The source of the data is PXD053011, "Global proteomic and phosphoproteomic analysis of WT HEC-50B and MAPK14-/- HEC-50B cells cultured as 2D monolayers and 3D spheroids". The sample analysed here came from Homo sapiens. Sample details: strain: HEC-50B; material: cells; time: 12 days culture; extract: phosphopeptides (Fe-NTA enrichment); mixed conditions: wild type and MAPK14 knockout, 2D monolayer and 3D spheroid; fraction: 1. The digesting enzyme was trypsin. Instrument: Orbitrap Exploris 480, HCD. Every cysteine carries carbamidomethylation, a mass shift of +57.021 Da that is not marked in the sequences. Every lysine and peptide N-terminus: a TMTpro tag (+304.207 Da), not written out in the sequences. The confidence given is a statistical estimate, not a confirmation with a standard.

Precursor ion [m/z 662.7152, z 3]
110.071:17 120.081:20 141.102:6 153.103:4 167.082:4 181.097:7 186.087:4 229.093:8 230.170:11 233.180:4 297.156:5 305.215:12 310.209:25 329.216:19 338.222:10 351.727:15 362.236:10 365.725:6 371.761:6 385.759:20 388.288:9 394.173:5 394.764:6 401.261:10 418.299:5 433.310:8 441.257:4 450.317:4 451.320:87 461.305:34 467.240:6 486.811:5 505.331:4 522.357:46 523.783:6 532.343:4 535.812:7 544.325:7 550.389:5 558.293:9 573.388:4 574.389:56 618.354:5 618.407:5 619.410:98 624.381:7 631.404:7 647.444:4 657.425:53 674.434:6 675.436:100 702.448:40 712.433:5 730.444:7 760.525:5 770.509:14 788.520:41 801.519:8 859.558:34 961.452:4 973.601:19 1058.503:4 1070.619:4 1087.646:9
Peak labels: 451.320 = y1 +K, 522.357 = y2 +A, 619.410 = y3 +P, 310.209 = y3++, 362.236 = b1 +G, 461.305 = b2 +V, 574.389 = b3 +L, 675.436 = b4 +T, 788.520 = b5 +L, 859.558 = b6 +A, 973.601 = b7 +N, 1087.646 = b8 +N, 505.331 = y2-NH3, 702.448 = y4-H3PO4, 351.727 = y4-H3PO4++, 801.519 = y5-H3PO4, 401.261 = y5-H3PO4++, 657.425 = b4-H2O, 770.509 = b5-H2O, 1070.619 = b8-NH3, 433.310 = a2, 647.444 = a4, 760.525 = a5, 186.087 = internal AN, 229.093 = internal NN, 305.215 = tag ion
Peptide call: GVLTLANNVT[Phospho]PAK (confidence 0.99)
Molecular formula: C73[13C]14H151N18[15N]4O27P; Precursor mass error: +1.5 ppm; Explained intensity: 73%; Cleavages seen: 11 of 12; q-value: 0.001; Protein match: Microtubule-associated protein 4 (MAP4, P27816); Position in protein: 562-574